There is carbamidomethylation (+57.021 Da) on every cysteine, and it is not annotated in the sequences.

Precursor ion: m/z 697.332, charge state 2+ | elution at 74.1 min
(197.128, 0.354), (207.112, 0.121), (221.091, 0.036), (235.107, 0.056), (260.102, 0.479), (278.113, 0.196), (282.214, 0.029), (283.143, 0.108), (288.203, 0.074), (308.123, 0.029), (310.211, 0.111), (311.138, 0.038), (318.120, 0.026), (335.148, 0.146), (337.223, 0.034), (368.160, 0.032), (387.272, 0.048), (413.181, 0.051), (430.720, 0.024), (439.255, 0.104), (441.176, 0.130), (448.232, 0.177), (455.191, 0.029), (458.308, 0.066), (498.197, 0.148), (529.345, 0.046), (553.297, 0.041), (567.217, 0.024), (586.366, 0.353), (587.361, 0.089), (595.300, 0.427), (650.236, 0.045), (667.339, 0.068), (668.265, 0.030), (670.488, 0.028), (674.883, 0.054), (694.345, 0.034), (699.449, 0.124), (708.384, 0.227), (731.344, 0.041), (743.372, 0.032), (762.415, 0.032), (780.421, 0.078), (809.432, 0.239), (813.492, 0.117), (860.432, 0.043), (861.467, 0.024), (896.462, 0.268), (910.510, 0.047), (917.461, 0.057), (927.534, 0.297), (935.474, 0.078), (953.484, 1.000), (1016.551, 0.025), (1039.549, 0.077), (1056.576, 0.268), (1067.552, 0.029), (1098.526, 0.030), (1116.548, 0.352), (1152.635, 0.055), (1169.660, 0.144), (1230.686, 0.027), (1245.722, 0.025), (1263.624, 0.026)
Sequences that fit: {"(+43.01)-SFYGSTLFLCR": "near certain, 99%"}
Modifications: carbamylation on the N-terminus | Chemical formula: C63H92N16O18S | From protein: Fatty acid synthase (FASN, P49327) | Location: 1394-1404 | Stretches of unproven order: C10-R11
Peaks accounted for:
m/z 953.48: y8
m/z 260.10: b2-H2O
m/z 595.30: y4
m/z 1116.55: y9
m/z 896.46: y7
m/z 809.43: y6
m/z 708.38: y5
m/z 278.11: b2
m/z 448.23: y3
m/z 498.20: b4
m/z 335.15: y2
m/z 441.18: b3
m/z 283.14: FY-CO internal
m/z 935.47: y8-H2O
m/z 413.18: a3
m/z 311.14: FY internal
m/z 221.09: YG internal
m/z 368.16: FYG internal
m/z 668.27: b6-H2O
m/z 308.12: YGS internal
m/z 455.19: FYGS internal
m/z 318.12: y2-NH3
m/z 1263.62: y10
m/z 567.22: b5-H2O

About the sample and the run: Species: Homo sapiens. The study examines how HER2-positive BT-474 breast cancer cells respond to the kinase inhibitor lapatinib and how kinome reprogramming and signalling rewiring arise in an established lapatinib-resistant cell line model. Proteome, kinome and phosphoproteome were profiled by mass spectrometry in three biological replicates. Sample details: strain: BT-474; material: cultured breast cancer cells; extract: full proteome, hydrophilic strong anion exchange fractionation; fraction: 4. Digestion of the proteins employed trypsin. These are HCD spectra.